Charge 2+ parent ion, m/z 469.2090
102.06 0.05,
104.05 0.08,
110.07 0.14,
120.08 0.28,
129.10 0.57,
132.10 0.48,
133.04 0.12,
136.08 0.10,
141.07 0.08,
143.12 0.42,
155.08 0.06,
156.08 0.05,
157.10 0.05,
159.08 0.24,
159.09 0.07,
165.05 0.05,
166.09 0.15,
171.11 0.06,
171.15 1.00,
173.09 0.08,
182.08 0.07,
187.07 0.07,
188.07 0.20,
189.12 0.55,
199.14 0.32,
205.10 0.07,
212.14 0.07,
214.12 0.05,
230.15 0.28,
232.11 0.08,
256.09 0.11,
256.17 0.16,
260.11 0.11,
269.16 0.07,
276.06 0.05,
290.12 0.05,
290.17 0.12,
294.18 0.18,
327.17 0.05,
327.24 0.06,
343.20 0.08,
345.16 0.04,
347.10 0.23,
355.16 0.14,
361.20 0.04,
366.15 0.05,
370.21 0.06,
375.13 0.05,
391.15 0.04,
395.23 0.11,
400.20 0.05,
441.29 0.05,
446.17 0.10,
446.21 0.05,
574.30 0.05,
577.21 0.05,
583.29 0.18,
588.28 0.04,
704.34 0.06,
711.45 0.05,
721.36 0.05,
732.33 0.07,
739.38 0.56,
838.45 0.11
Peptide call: ADC(cam)VMATGL
Confidence in the match: 99%
Modified residues: carbamidomethylation on C3
Formula: C37H64N10O14S2
Precursor error: -1.1 ppm
Matched intensity: 25%
Source protein: Claudin-11 (CLDN11, O75508)
Organism: Homo sapiens
Residues the ladder does not order: A1-D2
Marked peaks: 104.05 imm M; 132.10 y1; 133.04 imm C(cam); 159.08 a2; 171.11 y2-H2O; 187.07 b2; 189.12 y2; 290.17 y3; 343.20 y4-H2O; 347.10 b3; 361.20 y4; 375.13 internal DC(cam)V; 391.15 internal C(cam)VM; 446.17 b4; 577.21 b5
Probable second peptide in the scan: VVGVGMTKF, 2+, precursor 469.26. Ions: 166.09 y1; 199.14 b2; 256.17 b3; 294.18 y2; 395.23 y3; 583.29 y5; 739.38 y7; 838.45 y8

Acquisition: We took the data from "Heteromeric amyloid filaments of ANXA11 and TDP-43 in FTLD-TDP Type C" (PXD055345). Organism of origin: Homo sapiens. Experimental condition: material: prefrontal cortex, sarkosyl-insoluble filament extract; clinical group: FTLD-TDP type C; extract: sarkosyl-insoluble, chymotrypsin digest; fraction: 1. Proteolytic enzyme: chymotrypsin. The instrument was Q Exactive Plus, and the fragmentation method was HCD.